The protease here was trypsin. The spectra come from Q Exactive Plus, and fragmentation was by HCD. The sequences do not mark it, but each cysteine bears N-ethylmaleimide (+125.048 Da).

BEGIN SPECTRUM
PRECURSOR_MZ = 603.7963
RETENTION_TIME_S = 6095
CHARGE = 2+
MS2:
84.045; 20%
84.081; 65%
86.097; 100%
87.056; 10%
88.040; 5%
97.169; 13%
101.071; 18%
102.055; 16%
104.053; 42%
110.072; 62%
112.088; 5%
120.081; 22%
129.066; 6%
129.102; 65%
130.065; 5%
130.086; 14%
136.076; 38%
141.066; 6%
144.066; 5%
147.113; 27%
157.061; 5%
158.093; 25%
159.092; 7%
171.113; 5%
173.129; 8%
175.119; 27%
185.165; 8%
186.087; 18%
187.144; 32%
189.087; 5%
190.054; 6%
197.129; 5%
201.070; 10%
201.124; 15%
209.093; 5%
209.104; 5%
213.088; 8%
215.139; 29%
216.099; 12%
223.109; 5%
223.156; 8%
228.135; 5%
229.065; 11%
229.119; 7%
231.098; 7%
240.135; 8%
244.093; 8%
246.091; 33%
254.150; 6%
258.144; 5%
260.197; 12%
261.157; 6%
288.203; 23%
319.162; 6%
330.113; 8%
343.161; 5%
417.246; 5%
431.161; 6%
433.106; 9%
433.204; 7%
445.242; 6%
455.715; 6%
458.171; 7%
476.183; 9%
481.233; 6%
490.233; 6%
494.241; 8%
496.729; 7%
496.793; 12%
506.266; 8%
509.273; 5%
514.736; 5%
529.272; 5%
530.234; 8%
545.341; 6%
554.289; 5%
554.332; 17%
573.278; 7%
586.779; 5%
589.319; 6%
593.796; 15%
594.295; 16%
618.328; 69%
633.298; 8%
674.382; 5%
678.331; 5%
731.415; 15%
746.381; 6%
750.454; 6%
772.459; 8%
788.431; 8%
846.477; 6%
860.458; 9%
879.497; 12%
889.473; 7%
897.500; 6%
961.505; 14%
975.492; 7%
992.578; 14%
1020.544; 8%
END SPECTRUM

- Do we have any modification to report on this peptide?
  Yes. To be listed: oxidation on M7.

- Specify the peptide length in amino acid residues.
  Length: 10 residues.

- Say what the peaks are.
  y1 147.113
y2 261.157
y5 618.328
y6 731.415
y7 860.458
y8 961.505
b2 246.091
b4 476.183
y1-H2O 129.102
y1-NH3 130.086
y5-CH4SO 554.332
y9-H2O(2+) 529.272
b2-NH3 229.065
b3-NH3 330.113
b4-H2O 458.171
immonium E-H2O 84.045
immonium K-NH3 84.081
immonium L/I 86.097
immonium N 87.056
immonium E 102.055
immonium M 104.053

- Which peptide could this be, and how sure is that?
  {"MNTEIPM[Oxidation]LNK": "very strong"}
Probable co-eluting peptide: TLLELKAQYK, charge 2, m/z 603.86; its peaks: b2 215.139, y4 509.273, y6 750.454, y7 879.497, y8 992.578